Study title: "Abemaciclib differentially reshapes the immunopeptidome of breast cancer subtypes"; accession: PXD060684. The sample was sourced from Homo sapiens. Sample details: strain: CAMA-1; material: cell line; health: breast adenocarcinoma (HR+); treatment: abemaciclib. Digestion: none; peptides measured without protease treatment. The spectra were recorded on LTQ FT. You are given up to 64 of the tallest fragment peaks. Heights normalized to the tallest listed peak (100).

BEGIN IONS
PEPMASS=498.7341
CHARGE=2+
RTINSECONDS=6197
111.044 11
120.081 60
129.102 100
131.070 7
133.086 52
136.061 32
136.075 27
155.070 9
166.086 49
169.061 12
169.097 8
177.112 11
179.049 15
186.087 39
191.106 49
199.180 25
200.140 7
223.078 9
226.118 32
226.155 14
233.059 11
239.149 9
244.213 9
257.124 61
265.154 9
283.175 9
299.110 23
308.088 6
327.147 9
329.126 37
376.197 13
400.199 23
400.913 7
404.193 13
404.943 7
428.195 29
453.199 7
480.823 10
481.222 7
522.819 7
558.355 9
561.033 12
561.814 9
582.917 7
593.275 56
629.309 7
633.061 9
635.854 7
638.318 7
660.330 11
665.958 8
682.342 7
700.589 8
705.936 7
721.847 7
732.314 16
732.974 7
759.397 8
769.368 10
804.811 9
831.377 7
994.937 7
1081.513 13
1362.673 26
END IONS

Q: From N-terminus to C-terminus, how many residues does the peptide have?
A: It contains 9 residues.

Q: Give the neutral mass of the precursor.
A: 995.454 Da, obtained as 2 × (m/z − 1.00728).

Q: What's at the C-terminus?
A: Phenylalanine [F].

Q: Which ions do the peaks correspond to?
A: {"y1 +F": 166.086, "y2 +V": 265.154, "y5 +PQC": 593.275, "b2 +GQ": 186.087, "b3 +A": 257.124, "b4 +F": 404.193, "b6 +PQ": 629.309, "b7 +C": 732.314, "b8 +V": 831.377, "b2-NH3": 169.061, "a4": 376.197, "internal PQC": 329.126, "internal PQCV": 428.195, "F immonium": 120.081}

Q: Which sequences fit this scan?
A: GQAFPQCVF
Estimated confidence: firm, 99%